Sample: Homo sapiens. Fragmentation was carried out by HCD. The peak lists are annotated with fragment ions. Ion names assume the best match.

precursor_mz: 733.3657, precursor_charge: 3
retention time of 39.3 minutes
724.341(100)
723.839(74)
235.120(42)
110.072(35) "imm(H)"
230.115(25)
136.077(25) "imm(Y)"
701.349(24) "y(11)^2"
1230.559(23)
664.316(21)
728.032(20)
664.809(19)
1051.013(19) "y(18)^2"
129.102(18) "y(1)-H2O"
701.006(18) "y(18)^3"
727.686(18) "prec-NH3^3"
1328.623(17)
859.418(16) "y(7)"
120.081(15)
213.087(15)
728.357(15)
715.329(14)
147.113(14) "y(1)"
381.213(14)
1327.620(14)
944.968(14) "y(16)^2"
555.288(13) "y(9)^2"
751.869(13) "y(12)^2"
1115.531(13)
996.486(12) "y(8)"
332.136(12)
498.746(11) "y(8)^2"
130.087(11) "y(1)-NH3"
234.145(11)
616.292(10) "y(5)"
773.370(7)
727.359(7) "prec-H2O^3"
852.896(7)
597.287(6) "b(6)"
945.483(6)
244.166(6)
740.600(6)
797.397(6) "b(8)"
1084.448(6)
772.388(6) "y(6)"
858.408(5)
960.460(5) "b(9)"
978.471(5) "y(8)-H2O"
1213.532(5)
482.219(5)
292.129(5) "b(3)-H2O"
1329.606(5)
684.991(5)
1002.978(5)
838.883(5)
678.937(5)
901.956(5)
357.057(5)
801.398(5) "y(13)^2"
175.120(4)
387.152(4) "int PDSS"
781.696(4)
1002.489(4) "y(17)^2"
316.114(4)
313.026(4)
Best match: PPDSSLVTYELHSRPEQDK
Confidence: 99%
PTMs: none; Formula: C95H148N26O34; Theoretical neutral mass: 2197.0651 Da; Mass error: +4.6 ppm; Intensity explained: 36%; Bonds covered: 13 of 18; Organism: Homo sapiens; Precursor neutral mass: 2197.075 Da; Stretches of unproven order: S4-L6, P15-D18